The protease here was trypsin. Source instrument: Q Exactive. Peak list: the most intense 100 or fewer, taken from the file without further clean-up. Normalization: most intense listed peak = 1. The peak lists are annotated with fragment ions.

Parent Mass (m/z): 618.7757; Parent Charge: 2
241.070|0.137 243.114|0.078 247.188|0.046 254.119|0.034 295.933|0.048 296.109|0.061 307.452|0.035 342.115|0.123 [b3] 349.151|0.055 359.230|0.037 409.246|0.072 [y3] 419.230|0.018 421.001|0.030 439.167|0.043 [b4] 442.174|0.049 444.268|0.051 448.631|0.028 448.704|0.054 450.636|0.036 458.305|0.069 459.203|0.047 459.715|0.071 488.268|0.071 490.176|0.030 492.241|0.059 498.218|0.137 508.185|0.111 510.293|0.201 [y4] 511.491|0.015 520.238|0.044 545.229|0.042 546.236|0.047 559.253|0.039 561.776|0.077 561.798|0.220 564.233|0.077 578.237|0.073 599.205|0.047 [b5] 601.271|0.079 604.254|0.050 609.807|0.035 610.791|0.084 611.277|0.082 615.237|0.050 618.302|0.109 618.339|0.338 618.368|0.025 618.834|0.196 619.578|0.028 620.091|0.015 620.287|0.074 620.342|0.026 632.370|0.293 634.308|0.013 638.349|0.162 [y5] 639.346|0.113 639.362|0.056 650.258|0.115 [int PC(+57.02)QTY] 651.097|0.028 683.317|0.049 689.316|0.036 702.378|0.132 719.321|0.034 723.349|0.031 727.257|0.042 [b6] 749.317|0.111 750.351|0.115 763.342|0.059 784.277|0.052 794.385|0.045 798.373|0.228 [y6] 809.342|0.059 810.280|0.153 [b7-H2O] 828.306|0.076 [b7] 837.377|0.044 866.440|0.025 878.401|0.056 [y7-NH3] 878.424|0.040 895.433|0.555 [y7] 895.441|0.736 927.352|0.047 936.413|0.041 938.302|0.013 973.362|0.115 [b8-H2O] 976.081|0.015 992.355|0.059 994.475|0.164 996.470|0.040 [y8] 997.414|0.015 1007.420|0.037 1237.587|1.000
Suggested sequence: C(+39.99)PTPC(+57.02)QTYVK (fair)
Neutral mass: 1235.537 Da